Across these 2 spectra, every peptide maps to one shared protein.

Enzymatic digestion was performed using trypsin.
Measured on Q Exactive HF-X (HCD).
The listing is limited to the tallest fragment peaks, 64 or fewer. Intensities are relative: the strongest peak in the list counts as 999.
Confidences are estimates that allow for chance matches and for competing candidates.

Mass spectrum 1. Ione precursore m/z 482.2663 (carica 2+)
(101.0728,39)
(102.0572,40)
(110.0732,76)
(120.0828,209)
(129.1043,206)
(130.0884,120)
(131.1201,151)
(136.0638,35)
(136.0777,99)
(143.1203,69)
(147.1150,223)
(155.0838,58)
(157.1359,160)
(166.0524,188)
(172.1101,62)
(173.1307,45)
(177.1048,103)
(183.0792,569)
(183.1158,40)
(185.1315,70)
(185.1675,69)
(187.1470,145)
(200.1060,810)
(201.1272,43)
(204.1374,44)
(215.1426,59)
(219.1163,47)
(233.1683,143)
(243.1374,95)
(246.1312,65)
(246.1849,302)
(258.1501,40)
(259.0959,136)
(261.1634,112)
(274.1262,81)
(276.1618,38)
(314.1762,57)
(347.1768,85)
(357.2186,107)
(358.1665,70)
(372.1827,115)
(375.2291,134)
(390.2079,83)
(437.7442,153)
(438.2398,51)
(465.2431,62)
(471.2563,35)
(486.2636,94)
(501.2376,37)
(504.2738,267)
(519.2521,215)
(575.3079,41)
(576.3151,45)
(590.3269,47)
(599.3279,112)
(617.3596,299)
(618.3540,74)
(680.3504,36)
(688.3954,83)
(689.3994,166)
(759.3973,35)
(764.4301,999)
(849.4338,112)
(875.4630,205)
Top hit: AQFIEEVK [firm, 99%]
Fragment assignments: {"764.4301": "y6", "200.1060": "b2", "183.0792": "b2-NH3", "246.1849": "y2", "617.3596": "y5", "504.2738": "y4", "147.1150": "y1", "519.2521": "int. FIEE", "120.0828": "immonium F", "129.1043": "y1-H2O", "875.4630": "y7-NH3", "437.7442": "y7-H2O 2+", "233.1683": "int. FI-CO", "259.0959": "int. EE", "375.2291": "y3", "130.0884": "y1-NH3", "372.1827": "int. IEE", "261.1634": "int. FI", "357.2186": "y3-H2O", "243.1374": "int. IE", "486.2636": "y4-H2O", "347.1768": "b3", "390.2079": "int. FIE", "358.1665": "int. EEV", "172.1101": "a2", "215.1426": "int. IE-CO", "438.2398": "y7-NH3 2+", "102.0572": "immonium E", "101.0728": "immonium Q"}

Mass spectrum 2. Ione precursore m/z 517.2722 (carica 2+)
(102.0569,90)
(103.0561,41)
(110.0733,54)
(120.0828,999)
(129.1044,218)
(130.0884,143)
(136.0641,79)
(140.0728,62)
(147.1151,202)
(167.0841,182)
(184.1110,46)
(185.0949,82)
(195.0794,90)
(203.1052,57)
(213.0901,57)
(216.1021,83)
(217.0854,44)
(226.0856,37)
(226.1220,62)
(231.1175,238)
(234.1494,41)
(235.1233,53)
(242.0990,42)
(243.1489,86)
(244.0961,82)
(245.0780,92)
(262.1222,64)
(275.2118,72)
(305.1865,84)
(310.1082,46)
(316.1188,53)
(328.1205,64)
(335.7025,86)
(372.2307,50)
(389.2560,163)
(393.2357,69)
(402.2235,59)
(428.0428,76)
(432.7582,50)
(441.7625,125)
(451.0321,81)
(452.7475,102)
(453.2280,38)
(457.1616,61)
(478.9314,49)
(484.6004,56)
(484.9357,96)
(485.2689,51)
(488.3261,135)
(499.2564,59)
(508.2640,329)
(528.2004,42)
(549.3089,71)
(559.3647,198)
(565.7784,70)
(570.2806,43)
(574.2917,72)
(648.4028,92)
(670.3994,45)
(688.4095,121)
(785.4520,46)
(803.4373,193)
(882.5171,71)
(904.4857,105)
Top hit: ETDEAVNKK [firm, 99%]
Fragment assignments: {"508.2640": "precursor-H2O 2+", "129.1044": "y1-H2O", "147.1151": "y1", "559.3647": "y5", "803.4373": "y7", "389.2560": "y3", "130.0884": "y1-NH3", "488.3261": "y4", "688.4095": "y6", "904.4857": "y8", "452.7475": "y8 2+", "102.0569": "a1", "335.7025": "y6-H2O 2+", "275.2118": "y2", "328.1205": "b3-H2O", "457.1616": "b4-H2O", "402.2235": "y7 2+", "203.1052": "a2", "213.0901": "b2-H2O", "316.1188": "int. DEA", "372.2307": "y3-NH3", "670.3994": "y6-H2O", "528.2004": "b5-H2O"}

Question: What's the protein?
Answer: Triosephosphate isomerase (tpiA, A0A1D2K0X9, Brochothrix thermosphacta).

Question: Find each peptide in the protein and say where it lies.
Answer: AQFIEEVK (20-27), ETDEAVNKK (104-112).

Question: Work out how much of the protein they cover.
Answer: 7% (17 of 251 residues).